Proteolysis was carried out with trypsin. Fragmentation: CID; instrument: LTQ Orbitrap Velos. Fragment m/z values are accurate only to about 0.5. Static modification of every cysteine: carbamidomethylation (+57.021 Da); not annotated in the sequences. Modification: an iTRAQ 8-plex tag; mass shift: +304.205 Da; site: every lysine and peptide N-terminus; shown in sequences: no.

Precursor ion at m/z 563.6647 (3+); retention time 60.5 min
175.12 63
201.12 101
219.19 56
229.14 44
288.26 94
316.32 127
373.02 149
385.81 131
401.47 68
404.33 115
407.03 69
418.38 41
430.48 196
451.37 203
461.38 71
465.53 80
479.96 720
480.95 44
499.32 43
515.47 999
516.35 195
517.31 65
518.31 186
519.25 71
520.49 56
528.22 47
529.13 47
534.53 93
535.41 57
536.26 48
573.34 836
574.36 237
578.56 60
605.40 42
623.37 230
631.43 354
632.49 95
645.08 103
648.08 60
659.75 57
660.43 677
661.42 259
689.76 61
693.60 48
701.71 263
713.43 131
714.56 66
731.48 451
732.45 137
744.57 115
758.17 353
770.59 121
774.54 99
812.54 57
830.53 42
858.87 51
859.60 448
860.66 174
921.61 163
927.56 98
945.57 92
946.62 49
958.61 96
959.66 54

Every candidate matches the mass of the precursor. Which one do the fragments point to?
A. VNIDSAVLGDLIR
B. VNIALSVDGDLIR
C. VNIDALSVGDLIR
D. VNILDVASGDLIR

VNILDVASGDLIR, option D.

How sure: very strong
Peak annotations:
175.12 → y1
201.12 → y3++
288.26 → y2
401.47 → y3
404.33 → b1
479.96 → b6++
499.32 → y4-NH3
515.47 → b7++
516.35 → y4
517.31 → y4 13C
518.31 → b2
519.25 → b2 13C
573.34 → y5
574.36 → y5 13C
631.43 → b3
632.49 → b3 13C
645.08 → b10++
660.43 → y6
661.42 → y6 13C
701.71 → b11++
713.43 → y7-H2O
714.56 → y7-H2O 13C
731.48 → y7
732.45 → y7 13C
744.57 → b4
758.17 → b12++
812.54 → y8-H2O
830.53 → y8
859.60 → b5
860.66 → b5 13C
927.56 → y9-H2O
945.57 → y9
946.62 → y9 13C
958.61 → b6
959.66 → b6 13C